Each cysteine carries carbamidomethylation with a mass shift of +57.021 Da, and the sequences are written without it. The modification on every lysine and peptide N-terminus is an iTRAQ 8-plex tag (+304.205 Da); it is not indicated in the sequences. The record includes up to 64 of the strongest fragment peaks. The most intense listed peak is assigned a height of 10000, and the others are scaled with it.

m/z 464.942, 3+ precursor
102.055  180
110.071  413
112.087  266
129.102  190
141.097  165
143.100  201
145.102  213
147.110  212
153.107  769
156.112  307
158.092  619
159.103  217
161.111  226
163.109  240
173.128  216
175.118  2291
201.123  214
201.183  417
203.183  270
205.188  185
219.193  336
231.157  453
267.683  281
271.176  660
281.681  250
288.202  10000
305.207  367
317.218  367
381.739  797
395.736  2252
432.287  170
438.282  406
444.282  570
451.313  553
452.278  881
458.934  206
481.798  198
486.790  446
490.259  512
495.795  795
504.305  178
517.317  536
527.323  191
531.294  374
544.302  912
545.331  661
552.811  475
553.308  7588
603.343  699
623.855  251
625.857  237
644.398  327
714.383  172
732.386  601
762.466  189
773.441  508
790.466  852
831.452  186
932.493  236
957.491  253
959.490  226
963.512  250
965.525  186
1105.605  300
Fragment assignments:
| m/z | ion |
|---|---|
| 288.202 | y2 |
| 553.308 | b7^2 |
| 175.118 | y1 |
| 395.736 | b4^2 |
| 544.302 | b7-H2O^2 |
| 452.278 | b5^2 |
| 790.466 | b4 |
| 495.795 | b6^2 |
| 603.343 | y5 |
| 545.331 | b2-NH3 |
| 271.176 | y2-NH3 |
| 158.092 | y1-NH3 |
| 732.386 | y6 |
| 490.259 | y4 |
| 773.441 | b4-NH3 |
| 231.157 | b1^2 |
| 486.790 | b6-H2O^2 |
| 644.398 | b3-NH3 |
| 1105.605 | b7 |
| 112.087 | imm(R-NH3) |
| 281.681 | b2^2 |
| 932.493 | y8 |
| 173.128 | int(TV-CO) |
| 201.123 | int(TV) |
| 458.934 | p-H2O^3 |
| 831.452 | y7 |
| 102.055 | imm(E) |
| 714.383 | y6-H2O |
Best candidate: RTVEISDLR
Match confidence: very strong, 99%
Also possible: none found
PTMs: only the fixed ones
Backbone bonds with an ion: 8 of 8
Species: Phaeodactylum tricornutum
Observed mass: 1391.804 Da
Stretches of unproven order: none

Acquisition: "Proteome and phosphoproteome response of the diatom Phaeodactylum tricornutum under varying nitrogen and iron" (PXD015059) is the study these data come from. Sample from Phaeodactylum tricornutum. Sample conditions: material: cells. Digestion of the proteins employed trypsin. What were the spectra measured on? LTQ Orbitrap Velos.